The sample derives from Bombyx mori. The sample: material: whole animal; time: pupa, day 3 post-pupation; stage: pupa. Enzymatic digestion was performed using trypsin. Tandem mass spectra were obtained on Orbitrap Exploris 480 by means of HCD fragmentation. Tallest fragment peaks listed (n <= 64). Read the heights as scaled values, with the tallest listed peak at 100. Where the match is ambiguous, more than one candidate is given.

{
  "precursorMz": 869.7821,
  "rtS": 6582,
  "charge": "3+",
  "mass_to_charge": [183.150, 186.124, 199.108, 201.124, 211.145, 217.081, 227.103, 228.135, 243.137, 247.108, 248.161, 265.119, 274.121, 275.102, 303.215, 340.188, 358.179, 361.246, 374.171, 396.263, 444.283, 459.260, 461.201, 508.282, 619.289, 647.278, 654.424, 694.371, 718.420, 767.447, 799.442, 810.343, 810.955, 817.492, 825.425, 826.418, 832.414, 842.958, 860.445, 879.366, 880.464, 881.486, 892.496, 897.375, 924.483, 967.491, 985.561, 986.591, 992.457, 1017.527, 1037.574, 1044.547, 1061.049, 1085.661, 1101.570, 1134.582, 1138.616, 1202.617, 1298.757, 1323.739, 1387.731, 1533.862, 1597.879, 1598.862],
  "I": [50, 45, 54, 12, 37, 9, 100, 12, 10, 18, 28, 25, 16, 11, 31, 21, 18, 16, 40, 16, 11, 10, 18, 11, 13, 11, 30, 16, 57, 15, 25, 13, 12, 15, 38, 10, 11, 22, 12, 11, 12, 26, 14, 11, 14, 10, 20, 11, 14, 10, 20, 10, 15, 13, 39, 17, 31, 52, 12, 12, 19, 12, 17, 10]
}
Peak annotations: 248.161 is y2, 361.246 is y3, 508.282 is y4, 718.420 is y6, 881.486 is y7, 1044.547 is y8, 1101.570 is y9, 1202.617 is y10, 1387.731 is y11, 694.371 is y11(2+), 1597.879 is y13, 799.442 is y13(2+), 842.958 is y14(2+), 924.483 is y15(2+), 1017.527 is y16(2+), 1061.049 is y17(2+), 1134.582 is y18(2+), 211.145 is b2, 340.188 is b3, 444.283 is y4-64, 654.424 is y6-64, 1037.574 is y9-64, 1138.616 is y10-64, 1323.739 is y11-64, 810.955 is y14-64(2+), 992.457 is b8-18, 183.150 is a2, 358.179 is internal PLM[+15.9949], 374.171 is internal PEF, 396.263 is internal PIK[+57.0215]
Potential peptides:
1. IPEFSWYSPIK[+57.0215]TGYYPLM[+15.9949]LTK, probability 0.90
Modified residues: carbamidomethylation on K11 and oxidation on M18 | Molecular formula: C126H183N25O33S | Theoretical neutral mass: 2606.3131 Da | Precursor mass error: +4.4 ppm | Intensity explained: 52% | Bond coverage: 16 of 20 | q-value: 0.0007